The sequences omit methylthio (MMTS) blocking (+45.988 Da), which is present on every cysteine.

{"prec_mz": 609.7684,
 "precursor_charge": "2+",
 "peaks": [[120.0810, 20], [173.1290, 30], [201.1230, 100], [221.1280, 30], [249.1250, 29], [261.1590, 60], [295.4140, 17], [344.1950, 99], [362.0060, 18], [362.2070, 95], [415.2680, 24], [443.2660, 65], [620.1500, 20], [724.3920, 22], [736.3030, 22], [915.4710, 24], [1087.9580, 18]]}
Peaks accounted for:
mz,ion
344.1950,y3-18
362.2070,y3
221.1280,a2
249.1250,b2
736.3030,y6
120.0810,Imm-F
Potential peptides:
1. TFSFPCQQSK (very low)

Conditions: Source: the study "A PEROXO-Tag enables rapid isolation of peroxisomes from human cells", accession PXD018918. The sample was sourced from Homo sapiens. Experimental condition: strain: HEK293T; material: whole-cell lysate; extract: none (whole-cell digest); pool: Control-PEROXO and HA-PEROXO cells combined, high pH fractionated. The sample was digested using trypsin. Spectrometer: Q Exactive HF-X.